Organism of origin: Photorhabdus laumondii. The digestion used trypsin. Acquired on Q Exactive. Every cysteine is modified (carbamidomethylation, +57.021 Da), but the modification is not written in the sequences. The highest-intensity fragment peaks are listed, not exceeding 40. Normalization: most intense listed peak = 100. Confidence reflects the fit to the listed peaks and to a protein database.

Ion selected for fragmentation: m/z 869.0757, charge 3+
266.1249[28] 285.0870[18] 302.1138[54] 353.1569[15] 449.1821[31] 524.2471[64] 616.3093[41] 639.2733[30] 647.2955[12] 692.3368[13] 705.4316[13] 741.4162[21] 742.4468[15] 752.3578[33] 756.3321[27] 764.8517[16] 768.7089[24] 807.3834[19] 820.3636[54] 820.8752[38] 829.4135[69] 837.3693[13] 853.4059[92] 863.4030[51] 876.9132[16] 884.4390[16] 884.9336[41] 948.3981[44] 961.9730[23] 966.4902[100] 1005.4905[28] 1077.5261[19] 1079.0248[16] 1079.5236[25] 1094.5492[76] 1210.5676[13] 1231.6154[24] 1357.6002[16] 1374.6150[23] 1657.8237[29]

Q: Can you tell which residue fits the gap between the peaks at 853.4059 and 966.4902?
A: Taking the difference yields 113.0843, in agreement with leucine or isoleucine (L/I), residue mass 113.0841.

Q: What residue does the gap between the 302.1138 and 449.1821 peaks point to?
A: The gap equals 147.0683 and corresponds to phenylalanine (F), which has a residue mass of 147.0684.

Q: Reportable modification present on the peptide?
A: No, none.

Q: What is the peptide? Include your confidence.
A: WDFFSHQPESLHQLTIDFSDR
Match probability: 99%

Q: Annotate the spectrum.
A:
266.12	int(HQ)
302.11	b2
353.16	int(SHQ)
449.18	b3
524.25	y4
616.31	y10^2
639.27	y5
692.34	int(PESLHQ)
752.36	y6
768.71	y19^3
829.41	y14^2
853.41	y7
863.40	precursor-NH3^3
876.91	b14^2
884.44	y15-H2O^2
884.93	y15-NH3^2
948.40	b7
961.97	y16^2
966.49	y8
1005.49	y17^2
1077.53	y9-NH3
1079.02	y18^2
1079.52	y18^2 iso1
1094.55	y9
1231.62	y10
1374.62	b11
1657.82	y14